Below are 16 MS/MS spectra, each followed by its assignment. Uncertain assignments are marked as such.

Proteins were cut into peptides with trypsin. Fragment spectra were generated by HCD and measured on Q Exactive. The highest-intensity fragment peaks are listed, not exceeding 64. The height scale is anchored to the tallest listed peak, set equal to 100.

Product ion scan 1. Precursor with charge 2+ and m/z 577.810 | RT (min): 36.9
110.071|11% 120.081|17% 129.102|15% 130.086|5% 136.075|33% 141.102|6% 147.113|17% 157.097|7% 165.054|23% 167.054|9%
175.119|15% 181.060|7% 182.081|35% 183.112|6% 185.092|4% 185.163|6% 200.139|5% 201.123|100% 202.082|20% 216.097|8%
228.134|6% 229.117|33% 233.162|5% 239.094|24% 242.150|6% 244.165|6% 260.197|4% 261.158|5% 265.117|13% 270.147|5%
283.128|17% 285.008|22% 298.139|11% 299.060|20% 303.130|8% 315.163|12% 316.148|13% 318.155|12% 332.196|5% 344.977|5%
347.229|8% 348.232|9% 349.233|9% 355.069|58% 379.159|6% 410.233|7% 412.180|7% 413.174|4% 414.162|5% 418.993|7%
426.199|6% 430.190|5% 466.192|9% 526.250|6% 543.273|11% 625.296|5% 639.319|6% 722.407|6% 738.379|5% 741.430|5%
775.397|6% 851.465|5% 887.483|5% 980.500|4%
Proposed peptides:
* [Gln->pyro-Glu]-QRVEELLER 0.55
Matched peaks:
175.119  y1
625.296  b5
738.379  b6
851.465  b7
887.483  y7
980.500  b8

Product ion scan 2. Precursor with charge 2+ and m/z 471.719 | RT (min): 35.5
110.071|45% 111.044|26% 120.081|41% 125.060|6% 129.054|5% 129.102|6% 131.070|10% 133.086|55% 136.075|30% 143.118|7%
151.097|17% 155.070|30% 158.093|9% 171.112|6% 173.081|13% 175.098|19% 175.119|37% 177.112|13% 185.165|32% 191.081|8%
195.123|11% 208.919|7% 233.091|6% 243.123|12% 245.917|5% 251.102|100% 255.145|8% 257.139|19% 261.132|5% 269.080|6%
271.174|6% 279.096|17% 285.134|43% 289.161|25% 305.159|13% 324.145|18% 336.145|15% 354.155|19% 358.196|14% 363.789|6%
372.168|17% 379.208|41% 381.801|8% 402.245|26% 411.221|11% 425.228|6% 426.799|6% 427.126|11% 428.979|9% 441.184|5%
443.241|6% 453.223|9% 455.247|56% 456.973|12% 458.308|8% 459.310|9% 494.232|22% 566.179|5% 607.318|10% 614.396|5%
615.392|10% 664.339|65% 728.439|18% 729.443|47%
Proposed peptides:
* DYGIDGFR 0.90
Matched peaks:
120.081  imm F
136.075  imm Y
158.093  y1-NH3
175.119  y1
251.102  a2
279.096  b2
305.159  y2-NH3
379.208  y3
494.232  y4
607.318  y5
664.339  y6

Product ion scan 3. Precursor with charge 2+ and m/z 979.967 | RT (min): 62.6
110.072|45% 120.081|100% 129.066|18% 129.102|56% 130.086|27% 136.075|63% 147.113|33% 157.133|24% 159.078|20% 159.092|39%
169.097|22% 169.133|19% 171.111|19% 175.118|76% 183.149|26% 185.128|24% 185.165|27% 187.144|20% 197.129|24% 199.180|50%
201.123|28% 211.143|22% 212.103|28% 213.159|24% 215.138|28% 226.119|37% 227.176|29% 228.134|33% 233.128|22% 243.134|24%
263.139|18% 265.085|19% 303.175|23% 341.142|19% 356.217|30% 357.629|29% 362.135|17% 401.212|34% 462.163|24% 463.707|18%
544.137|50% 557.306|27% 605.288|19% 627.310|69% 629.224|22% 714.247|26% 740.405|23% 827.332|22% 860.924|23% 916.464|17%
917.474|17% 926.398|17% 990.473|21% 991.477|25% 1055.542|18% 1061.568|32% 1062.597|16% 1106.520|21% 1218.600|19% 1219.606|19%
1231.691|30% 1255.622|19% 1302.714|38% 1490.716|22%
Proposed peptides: no peptide assigned

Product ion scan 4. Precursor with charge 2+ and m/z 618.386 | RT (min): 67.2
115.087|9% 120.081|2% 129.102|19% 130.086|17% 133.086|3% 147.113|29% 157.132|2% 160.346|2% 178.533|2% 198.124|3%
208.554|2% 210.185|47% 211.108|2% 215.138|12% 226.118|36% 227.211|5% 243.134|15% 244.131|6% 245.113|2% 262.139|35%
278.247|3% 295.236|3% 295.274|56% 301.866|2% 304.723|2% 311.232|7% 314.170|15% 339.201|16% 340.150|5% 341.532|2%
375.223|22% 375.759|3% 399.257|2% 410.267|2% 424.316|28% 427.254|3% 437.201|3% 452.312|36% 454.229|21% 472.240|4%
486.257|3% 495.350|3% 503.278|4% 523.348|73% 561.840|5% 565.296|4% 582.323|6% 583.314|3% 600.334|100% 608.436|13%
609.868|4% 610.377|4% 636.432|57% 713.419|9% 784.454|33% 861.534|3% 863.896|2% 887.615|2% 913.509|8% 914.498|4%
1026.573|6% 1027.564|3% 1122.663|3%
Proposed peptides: unknown

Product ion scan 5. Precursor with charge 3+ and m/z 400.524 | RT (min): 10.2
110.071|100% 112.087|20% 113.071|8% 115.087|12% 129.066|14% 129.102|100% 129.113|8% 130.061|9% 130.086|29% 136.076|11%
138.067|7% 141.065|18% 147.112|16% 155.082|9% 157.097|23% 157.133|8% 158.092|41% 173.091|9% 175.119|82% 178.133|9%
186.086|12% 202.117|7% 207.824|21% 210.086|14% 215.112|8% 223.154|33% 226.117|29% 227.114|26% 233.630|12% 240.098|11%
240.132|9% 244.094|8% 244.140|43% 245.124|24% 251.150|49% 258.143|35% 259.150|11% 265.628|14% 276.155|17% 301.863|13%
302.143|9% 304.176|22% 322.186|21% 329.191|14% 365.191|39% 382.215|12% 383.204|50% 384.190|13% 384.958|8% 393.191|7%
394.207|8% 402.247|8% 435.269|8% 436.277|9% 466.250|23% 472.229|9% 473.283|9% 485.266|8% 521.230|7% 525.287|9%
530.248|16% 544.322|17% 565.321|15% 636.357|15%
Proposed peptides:
* NAADGAAVHAM[Oxidation]R 0.40
Matched peaks:
110.071  imm H
112.087  imm R-NH3
129.113  imm R
158.092  a2
175.119  y1
186.086  b2
233.630  y4-CH4SO++
240.098  b3-NH3
244.094  int(ADG)
265.628  y4++
329.191  y3-CH4SO
393.191  y3
466.250  y4-CH4SO
530.248  y4
565.321  y5-CH4SO
636.357  y6-CH4SO

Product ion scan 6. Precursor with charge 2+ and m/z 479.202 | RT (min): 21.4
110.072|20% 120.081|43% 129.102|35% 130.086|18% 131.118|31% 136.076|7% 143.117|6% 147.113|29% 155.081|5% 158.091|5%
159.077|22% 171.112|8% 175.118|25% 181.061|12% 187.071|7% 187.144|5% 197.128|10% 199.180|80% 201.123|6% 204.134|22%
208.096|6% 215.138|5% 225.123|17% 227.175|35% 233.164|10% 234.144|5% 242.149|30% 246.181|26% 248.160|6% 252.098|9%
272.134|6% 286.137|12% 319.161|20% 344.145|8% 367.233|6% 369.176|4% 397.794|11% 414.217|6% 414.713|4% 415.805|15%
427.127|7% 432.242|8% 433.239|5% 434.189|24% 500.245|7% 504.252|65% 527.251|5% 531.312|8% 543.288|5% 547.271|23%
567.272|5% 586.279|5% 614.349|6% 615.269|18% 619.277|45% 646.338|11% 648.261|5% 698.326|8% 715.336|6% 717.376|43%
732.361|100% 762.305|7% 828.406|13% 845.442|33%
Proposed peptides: unknown

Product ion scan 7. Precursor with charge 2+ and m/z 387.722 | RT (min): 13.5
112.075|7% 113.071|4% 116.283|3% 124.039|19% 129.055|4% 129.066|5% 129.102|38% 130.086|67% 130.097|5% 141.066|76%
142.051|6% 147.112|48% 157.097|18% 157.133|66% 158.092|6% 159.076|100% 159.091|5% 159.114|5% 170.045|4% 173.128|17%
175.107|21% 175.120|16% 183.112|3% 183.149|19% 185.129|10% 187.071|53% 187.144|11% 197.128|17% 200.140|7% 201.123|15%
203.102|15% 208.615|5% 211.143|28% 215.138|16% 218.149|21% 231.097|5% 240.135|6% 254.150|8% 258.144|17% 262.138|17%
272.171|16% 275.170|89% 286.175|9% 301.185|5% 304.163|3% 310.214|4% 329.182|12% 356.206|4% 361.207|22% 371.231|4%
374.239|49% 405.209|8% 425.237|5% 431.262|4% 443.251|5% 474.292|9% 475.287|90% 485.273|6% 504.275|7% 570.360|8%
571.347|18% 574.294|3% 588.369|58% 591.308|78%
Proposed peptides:
* GEITVGAK 0.95
Matched peaks:
129.066  int(GA)
129.102  y1-H2O
130.086  y1-NH3
147.112  y1
157.097  int(VG)
159.076  a2
187.071  b2
187.144  int(IT-CO)
197.128  int(IT-H2O)
200.140  y2-H2O
201.123  y2-NH3
215.138  int(IT)
218.149  y2
258.144  y3-NH3
275.170  y3
286.175  y6-NH3++
329.182  int(TVGA)
371.231  int(ITVG)
374.239  y4
443.251  int(EITV)
475.287  y5
570.360  y6-H2O
571.347  y6-NH3
588.369  y6

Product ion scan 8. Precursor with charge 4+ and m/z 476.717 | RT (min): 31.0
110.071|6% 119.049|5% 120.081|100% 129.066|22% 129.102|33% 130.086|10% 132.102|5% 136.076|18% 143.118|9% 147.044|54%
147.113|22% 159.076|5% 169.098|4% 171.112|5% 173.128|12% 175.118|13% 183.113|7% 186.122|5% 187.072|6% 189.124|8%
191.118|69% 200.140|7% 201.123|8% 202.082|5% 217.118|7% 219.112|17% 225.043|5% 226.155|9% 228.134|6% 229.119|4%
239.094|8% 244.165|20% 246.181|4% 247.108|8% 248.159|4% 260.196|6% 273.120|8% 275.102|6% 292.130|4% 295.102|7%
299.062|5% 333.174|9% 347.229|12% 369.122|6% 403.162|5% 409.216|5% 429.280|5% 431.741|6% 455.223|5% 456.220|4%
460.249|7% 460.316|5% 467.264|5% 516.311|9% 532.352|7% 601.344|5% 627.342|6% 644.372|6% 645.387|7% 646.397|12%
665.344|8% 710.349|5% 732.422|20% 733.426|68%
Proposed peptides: no reliable match

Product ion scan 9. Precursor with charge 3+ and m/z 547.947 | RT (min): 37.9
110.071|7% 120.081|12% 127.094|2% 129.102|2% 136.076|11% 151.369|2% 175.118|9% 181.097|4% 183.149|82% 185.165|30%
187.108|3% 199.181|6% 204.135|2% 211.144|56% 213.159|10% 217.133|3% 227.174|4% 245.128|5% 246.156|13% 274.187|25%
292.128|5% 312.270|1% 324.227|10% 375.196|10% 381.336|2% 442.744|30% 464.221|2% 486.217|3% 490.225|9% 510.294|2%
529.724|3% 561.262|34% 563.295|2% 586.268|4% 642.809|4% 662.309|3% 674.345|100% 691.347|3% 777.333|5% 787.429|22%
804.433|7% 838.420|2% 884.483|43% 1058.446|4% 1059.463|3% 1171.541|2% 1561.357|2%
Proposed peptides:
* FPLIISGHDSEGDVR 0.90
Matched peaks:
110.071  imm H
120.081  imm F
175.118  y1
217.133  a2
245.128  b2
274.187  y2
529.724  y10++
586.268  y11++
642.809  y12++
662.309  y6
777.333  y7
1058.446  y10
1171.541  y11

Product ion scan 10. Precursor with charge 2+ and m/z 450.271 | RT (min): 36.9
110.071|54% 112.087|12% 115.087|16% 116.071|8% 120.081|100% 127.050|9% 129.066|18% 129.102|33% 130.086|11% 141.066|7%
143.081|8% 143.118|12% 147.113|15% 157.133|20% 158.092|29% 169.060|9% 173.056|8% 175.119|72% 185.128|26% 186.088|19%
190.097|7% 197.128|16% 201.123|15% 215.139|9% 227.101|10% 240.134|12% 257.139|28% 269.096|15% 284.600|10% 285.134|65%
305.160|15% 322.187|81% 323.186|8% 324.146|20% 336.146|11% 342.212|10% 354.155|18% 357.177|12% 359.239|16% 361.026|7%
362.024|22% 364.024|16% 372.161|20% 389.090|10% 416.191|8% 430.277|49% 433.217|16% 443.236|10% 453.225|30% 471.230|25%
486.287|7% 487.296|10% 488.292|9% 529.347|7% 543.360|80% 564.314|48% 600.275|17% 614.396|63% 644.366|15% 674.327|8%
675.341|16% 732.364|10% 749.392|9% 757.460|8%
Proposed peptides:
* GDLALALAR 0.95
Matched peaks:
112.087  imm R-NH3
158.092  y1-NH3
173.056  b2
175.119  y1
342.212  y3-NH3
357.177  b4
359.239  y3
430.277  y4
543.360  y5
614.396  y6

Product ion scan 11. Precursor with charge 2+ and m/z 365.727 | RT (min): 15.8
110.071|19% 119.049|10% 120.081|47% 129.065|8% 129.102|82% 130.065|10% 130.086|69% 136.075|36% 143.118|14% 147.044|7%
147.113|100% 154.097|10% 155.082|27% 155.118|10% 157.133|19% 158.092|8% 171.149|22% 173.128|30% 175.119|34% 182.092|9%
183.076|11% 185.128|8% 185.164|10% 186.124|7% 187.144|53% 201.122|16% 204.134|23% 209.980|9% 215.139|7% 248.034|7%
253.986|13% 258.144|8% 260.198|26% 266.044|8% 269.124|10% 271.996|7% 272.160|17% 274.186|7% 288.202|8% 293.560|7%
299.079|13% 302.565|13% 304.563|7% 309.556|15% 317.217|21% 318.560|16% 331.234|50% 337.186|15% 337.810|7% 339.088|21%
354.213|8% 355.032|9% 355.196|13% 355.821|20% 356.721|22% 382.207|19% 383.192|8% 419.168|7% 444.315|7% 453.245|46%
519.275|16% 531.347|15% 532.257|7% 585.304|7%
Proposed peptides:
* QASIAIK 0.95
Matched peaks:
129.102  y1-H2O
130.086  y1-NH3
147.113  y1
182.092  b2-H2O
183.076  b2-NH3
260.198  y2
269.124  b3-H2O
272.160  int(ASI)
331.234  y3
356.721  parent-H2O++
382.207  b4-H2O
383.192  b4-NH3
444.315  y4
453.245  b5-H2O
531.347  y5

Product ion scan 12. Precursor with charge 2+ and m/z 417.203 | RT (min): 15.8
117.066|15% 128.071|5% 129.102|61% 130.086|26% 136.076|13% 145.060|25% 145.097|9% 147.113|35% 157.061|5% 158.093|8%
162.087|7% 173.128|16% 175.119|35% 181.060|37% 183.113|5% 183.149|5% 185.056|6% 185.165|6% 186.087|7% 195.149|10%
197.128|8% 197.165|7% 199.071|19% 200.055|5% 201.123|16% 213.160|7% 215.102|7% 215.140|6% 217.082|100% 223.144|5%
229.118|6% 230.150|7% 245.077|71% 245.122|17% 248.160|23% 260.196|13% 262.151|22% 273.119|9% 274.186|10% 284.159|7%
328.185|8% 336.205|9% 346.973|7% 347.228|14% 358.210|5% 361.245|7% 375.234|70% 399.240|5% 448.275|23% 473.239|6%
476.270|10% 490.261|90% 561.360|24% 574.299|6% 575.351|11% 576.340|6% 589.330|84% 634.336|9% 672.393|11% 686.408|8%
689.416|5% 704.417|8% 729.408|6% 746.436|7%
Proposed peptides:
* DEVDISR 0.95
Matched peaks:
158.093  y1-NH3
173.128  int(IS-CO)
175.119  y1
183.113  int(IS-H2O)
201.123  int(IS)
215.102  int(VD)
217.082  a2
229.118  int(EV)
245.077  b2
245.122  y2-NH3
262.151  y2
328.185  int(VDI)
358.210  y3-NH3
375.234  y3
473.239  y4-NH3
490.261  y4
589.330  y5

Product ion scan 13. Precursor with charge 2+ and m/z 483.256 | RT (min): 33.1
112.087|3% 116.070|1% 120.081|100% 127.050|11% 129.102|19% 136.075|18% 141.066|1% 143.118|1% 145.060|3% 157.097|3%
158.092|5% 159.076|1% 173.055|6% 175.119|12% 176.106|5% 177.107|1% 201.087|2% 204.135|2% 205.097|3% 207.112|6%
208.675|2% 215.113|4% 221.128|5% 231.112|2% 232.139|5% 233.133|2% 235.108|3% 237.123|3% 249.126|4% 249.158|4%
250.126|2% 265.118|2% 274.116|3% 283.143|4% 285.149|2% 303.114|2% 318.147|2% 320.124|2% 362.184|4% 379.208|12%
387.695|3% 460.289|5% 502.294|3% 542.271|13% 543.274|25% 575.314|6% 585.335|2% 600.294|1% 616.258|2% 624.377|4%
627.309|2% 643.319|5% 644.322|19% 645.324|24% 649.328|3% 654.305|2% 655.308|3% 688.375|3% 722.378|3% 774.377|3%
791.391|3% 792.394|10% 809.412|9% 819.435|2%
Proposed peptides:
* GVSFDTLAR 0.75
Matched peaks:
112.087  imm R-NH3
120.081  imm F
129.102  a2
157.097  b2
158.092  y1-NH3
175.119  y1
207.112  int(SF-CO)
235.108  int(SF)
460.289  y4
575.314  y5
722.378  y6
791.391  b8
792.394  y7-NH3
809.412  y7

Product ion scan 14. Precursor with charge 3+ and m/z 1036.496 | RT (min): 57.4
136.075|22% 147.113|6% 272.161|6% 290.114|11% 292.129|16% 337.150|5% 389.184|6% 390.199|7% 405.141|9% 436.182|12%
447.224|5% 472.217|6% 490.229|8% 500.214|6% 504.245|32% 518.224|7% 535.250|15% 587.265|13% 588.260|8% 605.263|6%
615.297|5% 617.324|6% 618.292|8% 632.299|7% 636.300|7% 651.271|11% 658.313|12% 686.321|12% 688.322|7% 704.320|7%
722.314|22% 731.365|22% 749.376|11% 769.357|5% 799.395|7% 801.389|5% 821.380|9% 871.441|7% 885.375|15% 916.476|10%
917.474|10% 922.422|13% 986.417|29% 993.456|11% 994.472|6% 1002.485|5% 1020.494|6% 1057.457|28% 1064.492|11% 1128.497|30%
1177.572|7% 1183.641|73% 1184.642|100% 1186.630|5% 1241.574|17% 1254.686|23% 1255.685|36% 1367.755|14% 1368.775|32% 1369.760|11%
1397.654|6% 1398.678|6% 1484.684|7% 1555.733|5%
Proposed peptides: no reliable match

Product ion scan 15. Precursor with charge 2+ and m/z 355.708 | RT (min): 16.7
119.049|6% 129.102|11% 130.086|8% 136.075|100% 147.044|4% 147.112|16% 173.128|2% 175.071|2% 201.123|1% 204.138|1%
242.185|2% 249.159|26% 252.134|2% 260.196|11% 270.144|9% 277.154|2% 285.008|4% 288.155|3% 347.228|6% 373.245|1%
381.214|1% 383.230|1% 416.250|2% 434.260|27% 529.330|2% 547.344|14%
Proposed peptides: none found

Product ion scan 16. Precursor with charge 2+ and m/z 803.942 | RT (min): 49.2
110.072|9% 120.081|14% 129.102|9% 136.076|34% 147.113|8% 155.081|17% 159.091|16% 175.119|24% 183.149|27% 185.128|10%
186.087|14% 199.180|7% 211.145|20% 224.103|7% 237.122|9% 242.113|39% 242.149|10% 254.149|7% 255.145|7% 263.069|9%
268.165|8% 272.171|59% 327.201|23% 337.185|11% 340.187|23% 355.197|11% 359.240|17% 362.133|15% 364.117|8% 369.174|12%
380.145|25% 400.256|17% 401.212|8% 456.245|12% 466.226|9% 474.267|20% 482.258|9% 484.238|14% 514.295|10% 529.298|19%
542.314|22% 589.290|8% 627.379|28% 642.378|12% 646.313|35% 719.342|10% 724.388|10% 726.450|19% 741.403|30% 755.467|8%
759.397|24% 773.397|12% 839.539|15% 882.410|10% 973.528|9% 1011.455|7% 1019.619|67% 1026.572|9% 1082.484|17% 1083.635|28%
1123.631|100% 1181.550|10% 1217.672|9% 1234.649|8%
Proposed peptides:
* IALKVAEYGVDC[Carbamidomethyl]LR 0.75
Matched peaks:
136.076  imm Y
175.119  y1
185.128  b2
514.295  b10-NH3++
719.342  y6
882.410  y7
1011.455  y8
1082.484  y9
1181.550  y10